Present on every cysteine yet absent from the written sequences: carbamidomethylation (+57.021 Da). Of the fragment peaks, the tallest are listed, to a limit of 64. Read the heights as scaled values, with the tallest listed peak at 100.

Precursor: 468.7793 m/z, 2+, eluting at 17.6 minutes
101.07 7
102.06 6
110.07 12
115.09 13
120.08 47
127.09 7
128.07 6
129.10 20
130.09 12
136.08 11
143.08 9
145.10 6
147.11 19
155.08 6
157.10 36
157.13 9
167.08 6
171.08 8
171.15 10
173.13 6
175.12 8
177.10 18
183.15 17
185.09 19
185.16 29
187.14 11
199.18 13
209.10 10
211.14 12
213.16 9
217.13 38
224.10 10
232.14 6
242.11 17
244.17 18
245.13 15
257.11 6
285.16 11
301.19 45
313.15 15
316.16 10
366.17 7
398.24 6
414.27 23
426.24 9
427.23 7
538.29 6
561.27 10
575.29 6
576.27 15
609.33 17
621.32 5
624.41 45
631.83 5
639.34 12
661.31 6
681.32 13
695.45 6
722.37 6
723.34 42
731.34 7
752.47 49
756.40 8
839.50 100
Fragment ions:
  147.11 y1 +K
  244.17 y2 +P
  301.19 y3 +G
  414.27 y4 +I
  624.41 y6 +PI
  695.45 y7 +A
  752.47 y8 +G
  839.50 y9 +S
  185.09 b2 +PS
  242.11 b3 +G
  313.15 b4 +A
  129.10 y1-H2O
  130.09 y1-NH3
  167.08 b2-H2O
  224.10 b3-H2O
  157.10 a2
  285.16 a4
  127.09 int. GP-CO
  155.08 int. GP
  183.15 int. PI-CO
  211.14 int. PI
Candidate: PSGAPIIGPK
Assignment confidence: almost certain, 99%
Mods: none
Molecular formula: C43H73N11O12
Intensity explained: 49%
Bond coverage: 8 of 9
Source protein: Tight junction protein 1 (TJP1, Q07157)
Taxon: Homo sapiens
Observed mass: 935.544 Da

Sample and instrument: The sample derives from Homo sapiens. Sample details: method: Q Exactive, LC-MS/MS. The protein sample was treated with trypsin for digestion. Method used for fragmentation: HCD.